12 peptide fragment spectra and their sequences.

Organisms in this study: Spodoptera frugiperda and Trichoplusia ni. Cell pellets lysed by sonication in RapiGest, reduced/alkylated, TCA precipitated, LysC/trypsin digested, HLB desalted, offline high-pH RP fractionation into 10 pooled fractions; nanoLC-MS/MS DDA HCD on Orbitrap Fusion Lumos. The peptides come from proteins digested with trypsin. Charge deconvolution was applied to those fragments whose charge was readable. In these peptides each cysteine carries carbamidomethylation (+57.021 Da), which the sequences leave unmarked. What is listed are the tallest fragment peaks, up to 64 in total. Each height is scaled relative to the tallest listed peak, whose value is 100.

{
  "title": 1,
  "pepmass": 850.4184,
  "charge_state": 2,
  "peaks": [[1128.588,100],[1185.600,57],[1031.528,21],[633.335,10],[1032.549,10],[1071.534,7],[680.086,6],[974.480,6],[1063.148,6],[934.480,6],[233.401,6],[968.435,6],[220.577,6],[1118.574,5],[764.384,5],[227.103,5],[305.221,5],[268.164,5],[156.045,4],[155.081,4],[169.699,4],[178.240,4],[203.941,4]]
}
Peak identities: {"155.081": "GP internal", "268.164": "PGI internal", "633.335": "y6", "764.384": "y7", "934.480": "y9", "1031.528": "y10", "1128.588": "y11", "1185.600": "y12"}
Peptide candidates: {"GATGPMGPPGIMGFQGPK": 0.90}
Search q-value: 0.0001
Species: Trichoplusia ni
Observed mass: 1698.822 Da

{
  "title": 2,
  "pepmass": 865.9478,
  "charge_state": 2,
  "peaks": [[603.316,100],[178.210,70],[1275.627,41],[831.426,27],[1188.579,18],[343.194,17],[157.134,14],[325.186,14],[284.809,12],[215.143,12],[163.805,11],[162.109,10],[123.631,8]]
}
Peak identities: {"157.134": "a2", "325.186": "b4-H2O", "343.194": "b4", "603.316": "y5", "831.426": "y7", "1188.579": "y10"}
Peptide candidates: {"ALTGLSDIEIDPMEVK": 0.90}
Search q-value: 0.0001
Species: Trichoplusia ni
Observed mass: 1729.881 Da

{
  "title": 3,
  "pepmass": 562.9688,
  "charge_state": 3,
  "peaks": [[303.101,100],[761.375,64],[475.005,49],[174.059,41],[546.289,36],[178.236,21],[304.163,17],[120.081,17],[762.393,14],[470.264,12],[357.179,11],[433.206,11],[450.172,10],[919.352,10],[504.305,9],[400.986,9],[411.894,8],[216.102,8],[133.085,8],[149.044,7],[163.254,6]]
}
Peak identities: {"304.163": "y2", "357.179": "b3", "433.206": "y3", "470.264": "b4", "546.289": "y4", "761.375": "y6"}
Peptide candidates: {"INELLETISQLEER": 0.90}
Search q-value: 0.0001
Species: Trichoplusia ni
Observed mass: 1685.885 Da

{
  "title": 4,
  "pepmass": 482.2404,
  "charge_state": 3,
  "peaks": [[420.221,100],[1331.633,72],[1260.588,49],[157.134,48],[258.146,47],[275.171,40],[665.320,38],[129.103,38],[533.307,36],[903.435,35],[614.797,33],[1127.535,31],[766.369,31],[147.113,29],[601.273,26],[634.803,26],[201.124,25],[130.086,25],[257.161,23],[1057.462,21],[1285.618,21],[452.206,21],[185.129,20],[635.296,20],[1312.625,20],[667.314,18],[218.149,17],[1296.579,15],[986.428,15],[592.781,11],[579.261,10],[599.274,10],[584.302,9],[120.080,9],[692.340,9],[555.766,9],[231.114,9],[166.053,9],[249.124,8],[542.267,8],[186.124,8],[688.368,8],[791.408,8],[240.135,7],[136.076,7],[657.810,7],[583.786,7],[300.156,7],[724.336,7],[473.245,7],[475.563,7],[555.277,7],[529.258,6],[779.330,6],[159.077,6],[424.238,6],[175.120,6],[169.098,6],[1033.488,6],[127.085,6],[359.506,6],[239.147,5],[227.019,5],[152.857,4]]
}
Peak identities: {"120.080": "F immonium", "129.103": "y1-H2O", "130.086": "y1-NH3", "147.113": "y1", "157.134": "a2", "185.129": "b2", "257.161": "y2-H2O", "258.146": "y2-NH3", "275.171": "y2", "300.156": "b3", "657.810": "y11-NH3 2+", "665.320": "y5", "766.369": "y6", "903.435": "y7", "1260.588": "y10", "1331.633": "y11"}
Peptide candidates: {"LADLEHTQFDQK": 0.99}
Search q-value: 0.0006
Observed mass: 1443.699 Da

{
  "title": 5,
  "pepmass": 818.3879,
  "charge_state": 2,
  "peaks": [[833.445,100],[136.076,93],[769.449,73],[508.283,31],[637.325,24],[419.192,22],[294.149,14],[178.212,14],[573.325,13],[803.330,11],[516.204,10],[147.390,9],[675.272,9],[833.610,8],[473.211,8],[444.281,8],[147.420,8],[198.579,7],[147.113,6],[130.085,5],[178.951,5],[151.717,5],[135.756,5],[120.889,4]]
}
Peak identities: {"130.085": "y1-NH3", "136.076": "Y immonium", "147.113": "y1", "294.149": "y2", "444.281": "y4-CH4SO", "508.283": "y4", "573.325": "y5-CH4SO", "637.325": "y5", "675.272": "b6", "769.449": "y7-CH4SO", "803.330": "b7", "833.445": "y7"}
Peptide candidates: {"[-17.0265]-QTAYNNQPVETLM[+15.9949]K": 0.90}
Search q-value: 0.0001
Species: Trichoplusia ni
Observed mass: 1634.761 Da

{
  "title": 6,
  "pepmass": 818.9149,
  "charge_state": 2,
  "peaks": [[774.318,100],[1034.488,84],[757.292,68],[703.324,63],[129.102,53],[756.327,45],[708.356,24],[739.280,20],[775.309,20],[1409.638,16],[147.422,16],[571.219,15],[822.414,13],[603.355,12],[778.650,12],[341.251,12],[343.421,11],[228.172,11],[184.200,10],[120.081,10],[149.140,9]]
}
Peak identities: {"120.081": "F immonium", "129.102": "y1-H2O", "228.172": "b2", "341.251": "b3", "603.355": "b5", "708.356": "y6", "822.414": "y7", "1034.488": "y9", "1409.638": "y12"}
Peptide candidates: {"KVIFDPDNPDTFTK": 0.90}
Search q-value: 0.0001
Observed mass: 1635.815 Da

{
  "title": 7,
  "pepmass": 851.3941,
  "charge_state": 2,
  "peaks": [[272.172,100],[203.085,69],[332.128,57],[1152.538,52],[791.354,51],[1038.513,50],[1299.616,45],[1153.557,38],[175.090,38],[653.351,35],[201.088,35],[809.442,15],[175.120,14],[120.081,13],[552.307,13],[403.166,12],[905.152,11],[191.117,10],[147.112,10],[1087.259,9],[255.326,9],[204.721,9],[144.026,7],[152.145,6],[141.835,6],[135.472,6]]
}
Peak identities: {"120.081": "F immonium", "147.112": "y1", "175.090": "a2", "201.088": "AE internal", "203.085": "b2", "332.128": "b3", "403.166": "b4", "552.307": "y4", "653.351": "y5", "809.442": "y7", "1038.513": "y10", "1152.538": "y11", "1299.616": "y12"}
Peptide candidates: {"MAEAFNGGDGVTYELK": 0.99}
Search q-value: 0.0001
Species: Trichoplusia ni
Observed mass: 1700.774 Da

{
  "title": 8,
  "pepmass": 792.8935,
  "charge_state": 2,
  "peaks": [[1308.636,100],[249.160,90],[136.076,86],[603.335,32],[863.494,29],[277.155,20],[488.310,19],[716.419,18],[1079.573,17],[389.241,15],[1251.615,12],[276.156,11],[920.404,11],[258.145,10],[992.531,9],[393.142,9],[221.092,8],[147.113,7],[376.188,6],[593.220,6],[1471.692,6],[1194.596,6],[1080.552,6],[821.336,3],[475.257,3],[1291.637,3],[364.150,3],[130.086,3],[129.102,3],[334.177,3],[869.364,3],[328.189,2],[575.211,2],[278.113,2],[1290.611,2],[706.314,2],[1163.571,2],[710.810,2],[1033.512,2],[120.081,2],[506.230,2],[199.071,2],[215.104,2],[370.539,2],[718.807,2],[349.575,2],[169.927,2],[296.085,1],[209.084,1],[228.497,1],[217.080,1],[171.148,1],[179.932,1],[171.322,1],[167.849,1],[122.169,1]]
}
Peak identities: {"120.081": "F immonium", "129.102": "y1-H2O", "130.086": "y1-NH3", "136.076": "Y immonium", "147.113": "y1", "199.071": "SE-H2O internal", "215.104": "DV internal", "217.080": "SE internal", "221.092": "YG internal", "249.160": "a2", "258.145": "y2-H2O", "276.156": "y2", "277.155": "b2", "278.113": "YGG internal", "328.189": "IDV internal", "334.177": "b3", "364.150": "SEF internal", "376.188": "FID internal", "389.241": "y3", "393.142": "YGGD internal", "475.257": "FIDV internal", "488.310": "y4", "506.230": "b5", "603.335": "y5", "716.419": "y6", "863.494": "y7", "869.364": "b8", "992.531": "y8", "1079.573": "y9", "1194.596": "y10", "1251.615": "y11", "1290.611": "y12-H2O", "1291.637": "b12-H2O", "1308.636": "y12", "1471.692": "y13"}
Peptide candidates: {"LYGGDSEFIDVLEK": 0.99}
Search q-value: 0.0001
Species: Trichoplusia ni
Observed mass: 1583.772 Da

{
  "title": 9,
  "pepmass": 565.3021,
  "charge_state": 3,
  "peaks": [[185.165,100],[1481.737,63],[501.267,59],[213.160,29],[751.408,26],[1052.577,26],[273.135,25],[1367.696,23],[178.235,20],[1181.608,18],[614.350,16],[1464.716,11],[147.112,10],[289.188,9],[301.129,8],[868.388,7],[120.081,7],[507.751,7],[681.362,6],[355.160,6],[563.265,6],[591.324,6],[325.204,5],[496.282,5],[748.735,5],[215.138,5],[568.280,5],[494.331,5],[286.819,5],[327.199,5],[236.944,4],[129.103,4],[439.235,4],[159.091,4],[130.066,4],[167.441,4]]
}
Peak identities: {"129.103": "y1-H2O", "147.112": "y1", "159.091": "W immonium", "185.165": "a2", "213.160": "b2", "215.138": "TL internal", "273.135": "NW-CO internal", "289.188": "y3", "301.129": "NW internal", "327.199": "b3", "355.160": "PDAA internal", "501.267": "y5", "614.350": "y6", "751.408": "y7", "1052.577": "y10", "1181.608": "y11", "1367.696": "y12", "1464.716": "y13-NH3", "1481.737": "y13"}
Peptide candidates: {"VINWESTLHIPDAAK": 0.99}
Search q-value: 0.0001
Observed mass: 1692.884 Da

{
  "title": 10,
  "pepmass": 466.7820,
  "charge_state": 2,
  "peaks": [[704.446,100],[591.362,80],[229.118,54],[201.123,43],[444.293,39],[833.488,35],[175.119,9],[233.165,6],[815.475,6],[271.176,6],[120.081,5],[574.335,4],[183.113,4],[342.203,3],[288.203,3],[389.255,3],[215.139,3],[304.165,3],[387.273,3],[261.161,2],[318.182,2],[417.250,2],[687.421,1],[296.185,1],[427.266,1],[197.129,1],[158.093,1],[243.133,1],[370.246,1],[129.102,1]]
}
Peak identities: {"120.081": "F immonium", "158.093": "y1-NH3", "175.119": "y1", "201.123": "a2", "215.139": "EI-CO internal", "229.118": "b2", "233.165": "IF-CO internal", "243.133": "EI internal", "261.161": "IF internal", "271.176": "y2-NH3", "288.203": "y2", "296.185": "y5 2+", "304.165": "FGV internal", "318.182": "IFG internal", "342.203": "b3", "370.246": "y3-NH3", "387.273": "y3", "417.250": "y7 2+", "427.266": "y4-NH3", "444.293": "y4", "574.335": "y5-NH3", "591.362": "y5", "687.421": "y6-NH3", "704.446": "y6", "815.475": "y7-H2O", "833.488": "y7"}
Peptide candidates: {"VEIFGVIR": 0.99}
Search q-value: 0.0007
Observed mass: 931.549 Da

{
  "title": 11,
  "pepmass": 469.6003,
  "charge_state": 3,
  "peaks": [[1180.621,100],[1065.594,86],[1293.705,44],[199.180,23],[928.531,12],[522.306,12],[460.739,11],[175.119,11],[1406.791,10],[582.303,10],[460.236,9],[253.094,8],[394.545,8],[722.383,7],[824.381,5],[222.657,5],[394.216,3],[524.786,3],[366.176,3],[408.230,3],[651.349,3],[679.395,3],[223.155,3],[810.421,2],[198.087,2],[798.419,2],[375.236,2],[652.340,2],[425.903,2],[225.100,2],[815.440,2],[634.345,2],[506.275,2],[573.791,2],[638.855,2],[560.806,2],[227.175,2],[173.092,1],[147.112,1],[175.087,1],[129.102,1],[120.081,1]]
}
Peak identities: {"175.119": "y1", "199.180": "a2", "222.657": "y3 2+", "225.100": "DH-CO internal", "227.175": "b2", "253.094": "DH internal", "366.176": "IDH internal", "408.230": "y6 2+", "524.786": "y8-NH3 2+", "582.303": "y9-NH3 2+", "798.419": "y6-NH3", "815.440": "y6", "928.531": "y7", "1065.594": "y8", "1180.621": "y9", "1293.705": "y10", "1406.791": "precursor"}
Peptide candidates: {"LIDHLQNELRR": 0.99}
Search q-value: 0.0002
Species: Trichoplusia ni
Observed mass: 1405.779 Da

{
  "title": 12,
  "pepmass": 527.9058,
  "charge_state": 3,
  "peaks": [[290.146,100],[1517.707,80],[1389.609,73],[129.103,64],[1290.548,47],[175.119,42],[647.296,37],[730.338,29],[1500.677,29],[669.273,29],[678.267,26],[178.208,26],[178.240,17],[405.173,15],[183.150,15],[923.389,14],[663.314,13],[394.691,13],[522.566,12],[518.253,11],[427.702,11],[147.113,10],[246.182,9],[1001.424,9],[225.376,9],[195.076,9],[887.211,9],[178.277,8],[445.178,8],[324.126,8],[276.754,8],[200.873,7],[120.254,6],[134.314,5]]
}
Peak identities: {"175.119": "y1", "290.146": "y2", "394.691": "b6 2+", "405.173": "y3", "518.253": "y4", "647.296": "y5", "669.273": "y10-NH3 2+", "730.338": "y6-CH4SO", "923.389": "y7", "1290.548": "y10-CH4SO", "1389.609": "y11-CH4SO"}
Peptide candidates: {"KVM[+15.9949]FHEM[+15.9949]ELDDR": 0.99}
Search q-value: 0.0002
Observed mass: 1580.696 Da